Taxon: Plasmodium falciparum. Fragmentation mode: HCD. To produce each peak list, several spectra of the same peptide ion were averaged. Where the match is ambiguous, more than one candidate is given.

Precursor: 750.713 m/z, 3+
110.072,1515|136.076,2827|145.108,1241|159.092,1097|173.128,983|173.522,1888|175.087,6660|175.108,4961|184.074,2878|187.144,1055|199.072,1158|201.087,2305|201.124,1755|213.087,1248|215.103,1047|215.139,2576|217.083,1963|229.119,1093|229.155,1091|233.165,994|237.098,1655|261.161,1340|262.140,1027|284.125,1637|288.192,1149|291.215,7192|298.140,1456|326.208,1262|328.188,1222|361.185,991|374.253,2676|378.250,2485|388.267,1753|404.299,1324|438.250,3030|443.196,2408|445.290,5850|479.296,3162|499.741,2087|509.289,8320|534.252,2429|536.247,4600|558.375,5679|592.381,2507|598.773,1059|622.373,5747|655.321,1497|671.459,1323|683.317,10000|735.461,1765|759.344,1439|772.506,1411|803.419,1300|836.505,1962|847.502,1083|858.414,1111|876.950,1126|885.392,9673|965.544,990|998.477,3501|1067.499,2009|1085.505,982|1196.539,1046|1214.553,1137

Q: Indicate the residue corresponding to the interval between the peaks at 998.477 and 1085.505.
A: The residue matching the gap of 87.028 is serine (S), residue mass 87.032.

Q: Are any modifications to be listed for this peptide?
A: Yes, report an iTRAQ 4-plex tag on the N-terminus, oxidation on W5, oxidation on M15 and an iTRAQ 4-plex tag on K16.

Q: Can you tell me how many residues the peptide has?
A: A total of 16 residues.

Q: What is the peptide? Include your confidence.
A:
1. [iTRAQ4plex]-DFEFW[Oxidation]LSEAETLLAM[Oxidation]K[iTRAQ4plex] - secure, 99%

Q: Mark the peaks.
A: 291.215 (y1), 438.250 (y2), 509.289 (y3), 622.373 (y4), 735.461 (y5), 836.505 (y6), 965.544 (y7), 536.247 (b3), 683.317 (b4), 885.392 (b5), 998.477 (b6), 1085.505 (b7), 1214.553 (b8), 374.253 (y2-CH4SO), 445.290 (y3-CH4SO), 558.375 (y4-CH4SO), 671.459 (y5-CH4SO), 772.506 (y6-CH4SO), 1067.499 (b7-H2O), 1196.539 (b8-H2O), 655.321 (a4), 159.092 (imm. W), 145.108 (intact tag)

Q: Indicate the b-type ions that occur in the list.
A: b3, b4, b5, b6, b7 and b8.

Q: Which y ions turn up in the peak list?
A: y1, y2, y3, y4, y5, y6 and y7.

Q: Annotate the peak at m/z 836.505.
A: m/z 836.505 is labelled y6, which refers to the last 6 residues (TLLAMK), charge 1+.